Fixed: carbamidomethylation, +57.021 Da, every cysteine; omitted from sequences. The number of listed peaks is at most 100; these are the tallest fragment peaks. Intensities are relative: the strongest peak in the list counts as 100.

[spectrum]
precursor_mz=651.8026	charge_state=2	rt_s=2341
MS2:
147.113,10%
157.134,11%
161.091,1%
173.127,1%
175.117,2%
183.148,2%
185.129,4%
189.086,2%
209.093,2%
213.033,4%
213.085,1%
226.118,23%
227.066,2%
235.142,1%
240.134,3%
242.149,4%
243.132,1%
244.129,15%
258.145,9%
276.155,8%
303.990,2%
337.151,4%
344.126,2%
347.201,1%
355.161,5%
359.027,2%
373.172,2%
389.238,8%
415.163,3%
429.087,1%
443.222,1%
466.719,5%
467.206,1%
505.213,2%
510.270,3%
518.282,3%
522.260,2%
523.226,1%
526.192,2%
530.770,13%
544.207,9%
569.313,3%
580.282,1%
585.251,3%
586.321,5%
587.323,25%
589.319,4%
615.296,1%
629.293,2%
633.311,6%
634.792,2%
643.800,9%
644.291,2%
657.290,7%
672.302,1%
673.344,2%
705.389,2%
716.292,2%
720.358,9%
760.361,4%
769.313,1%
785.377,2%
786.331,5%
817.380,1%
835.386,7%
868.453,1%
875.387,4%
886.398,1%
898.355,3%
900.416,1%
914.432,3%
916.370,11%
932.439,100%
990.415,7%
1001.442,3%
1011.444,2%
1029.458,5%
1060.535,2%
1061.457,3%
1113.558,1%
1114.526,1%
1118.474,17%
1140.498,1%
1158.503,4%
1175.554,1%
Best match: ALGADDSYYTAR
Posterior probability: 90%
Molecular formula: C56H83N15O21
Theoretical neutral mass: 1301.5888 Da
Precursor mass error: +1.4 ppm
Backbone bonds with an ion: 8 of 11
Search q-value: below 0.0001
Protein: Tyrosine-protein kinase ZAP-70 (ZAP70, A0AAA9S9Y6)
Residues: 504-515
Species: Bos taurus
What each peak is: 175.117 (y1); 347.201 (y3); 510.270 (y4); 760.361 (y6); 875.387 (y7); 990.415 (y8); 1061.457 (y9); 1118.474 (y10); 185.129 (b2); 242.149 (b3); 157.134 (a2)

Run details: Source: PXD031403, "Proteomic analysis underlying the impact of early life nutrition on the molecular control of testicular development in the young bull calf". The analysed material came from Bos taurus. Enzyme: trypsin. The spectra come from Q Exactive, and fragmentation was by HCD.